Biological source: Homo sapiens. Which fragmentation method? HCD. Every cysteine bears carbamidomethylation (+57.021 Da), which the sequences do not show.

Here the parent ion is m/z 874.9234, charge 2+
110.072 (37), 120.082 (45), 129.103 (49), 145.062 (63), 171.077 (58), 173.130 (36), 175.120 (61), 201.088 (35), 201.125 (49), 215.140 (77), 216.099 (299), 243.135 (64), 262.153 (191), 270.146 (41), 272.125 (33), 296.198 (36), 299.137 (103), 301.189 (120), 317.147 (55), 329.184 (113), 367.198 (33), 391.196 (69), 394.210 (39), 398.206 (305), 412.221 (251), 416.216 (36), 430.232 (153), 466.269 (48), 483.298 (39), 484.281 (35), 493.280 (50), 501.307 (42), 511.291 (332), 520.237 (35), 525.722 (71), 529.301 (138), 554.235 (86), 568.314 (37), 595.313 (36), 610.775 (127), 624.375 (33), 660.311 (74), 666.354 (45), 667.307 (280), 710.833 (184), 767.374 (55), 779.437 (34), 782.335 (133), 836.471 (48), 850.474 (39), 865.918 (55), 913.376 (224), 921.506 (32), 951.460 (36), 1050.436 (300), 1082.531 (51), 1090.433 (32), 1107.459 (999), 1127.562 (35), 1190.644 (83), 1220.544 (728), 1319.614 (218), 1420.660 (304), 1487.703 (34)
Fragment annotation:
y1 175.120
y2 262.153
y3 391.196
y4 520.237
y5 667.307
y6 782.335
y7 913.376
y8 1050.436
y8++ 525.722
y9 1107.459
y9++ 554.235
y10 1220.544
y10++ 610.775
y11 1319.614
y11++ 660.311
y12 1420.660
y12++ 710.833
y13++ 767.374
b2 145.062
b3 216.099
b4 329.184
b5 430.232
b6 529.301
b9 836.471
b11 1082.531
b14 1487.703
y9-NH3 1090.433
b5-H2O 412.221
b6-H2O 511.291
b7-H2O 624.375
a4 301.189
a6 501.307
precursor-H2O++ 865.918
TV-CO internal 173.130
TV internal 201.125
IT internal 215.140
immonium H 110.072
immonium F 120.082
Top candidate: SGAITVIGHMDFEESR
Posterior probability: 99%
Lower-ranked matches: nothing close
PTMs: none; Molecular formula: C74H117N21O26S; Theoretical neutral mass: 1747.8199 Da; Share of listed intensity explained: 81%; Backbone bonds with an ion: 14 of 15; Residues whose order the peaks leave open: S1-G2